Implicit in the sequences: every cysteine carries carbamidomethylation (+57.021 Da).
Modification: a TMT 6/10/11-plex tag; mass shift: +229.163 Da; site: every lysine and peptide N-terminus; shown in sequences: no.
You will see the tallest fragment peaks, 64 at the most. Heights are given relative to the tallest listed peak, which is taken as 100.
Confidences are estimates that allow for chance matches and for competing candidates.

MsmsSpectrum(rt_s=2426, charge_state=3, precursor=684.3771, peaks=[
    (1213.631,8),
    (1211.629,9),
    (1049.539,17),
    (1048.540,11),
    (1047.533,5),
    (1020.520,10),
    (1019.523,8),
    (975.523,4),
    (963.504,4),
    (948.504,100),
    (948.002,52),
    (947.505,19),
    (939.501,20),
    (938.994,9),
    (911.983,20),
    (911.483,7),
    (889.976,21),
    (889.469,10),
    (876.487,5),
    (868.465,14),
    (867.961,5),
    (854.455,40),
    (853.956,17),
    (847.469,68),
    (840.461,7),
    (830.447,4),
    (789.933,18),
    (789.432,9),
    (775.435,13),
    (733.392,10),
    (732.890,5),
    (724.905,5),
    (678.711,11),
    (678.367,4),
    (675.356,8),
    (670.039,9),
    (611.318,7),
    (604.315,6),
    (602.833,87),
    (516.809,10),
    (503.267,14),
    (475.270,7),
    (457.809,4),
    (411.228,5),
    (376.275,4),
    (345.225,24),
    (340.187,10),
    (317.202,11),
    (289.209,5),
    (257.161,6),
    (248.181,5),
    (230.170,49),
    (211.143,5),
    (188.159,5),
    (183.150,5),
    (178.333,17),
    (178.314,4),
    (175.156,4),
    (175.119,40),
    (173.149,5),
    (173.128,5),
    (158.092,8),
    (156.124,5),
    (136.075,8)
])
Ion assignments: 175.119 y1+, 345.225 y3+, 847.469 y7+, 1019.523 y9+, 867.961 y14++, 317.202 b1+, 503.267 b3+, 604.315 b4+, 675.356 b5+, 516.809 b6++, 602.833 b8++, 732.890 b10++, 789.432 b11++, 853.956 b12++, 889.469 b13++, 158.092 y1-NH3+, 257.161 y2-NH3+, 830.447 y7-NH3+, 289.209 a1+, 475.270 a3+, 678.367 precursor-H2O+++, 183.150 PL-CO internal, 211.143 PL internal, 340.187 PLE internal, 411.228 PLEA internal, 136.075 imm Y, 230.170 tag ion, 889.976 b13++ isotope, 1020.520 y9+ isotope
Proposed peptides:
- SGETAKGDYPLEAVR, high, 99%
PTMs: only the fixed ones
Chemical formula: C84[13C]8H149N21[15N]2O29
Calculated monoisotopic mass: 2050.1101 Da
Error: -0.3 ppm
Matched intensity: 49%
Bonds covered: 11 of 14
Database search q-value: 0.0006
Neutral mass: 2050.109 Da
Specificity: one end was not made by the enzyme
Order not fixed by the main ion series: G2-E3, G7-D8, Y9-P10

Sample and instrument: Sampled organism(s): Homo sapiens. Sample details: material: cultured cells. enzyme=trypsin. The spectra come from Orbitrap Fusion Lumos, and fragmentation was by HCD.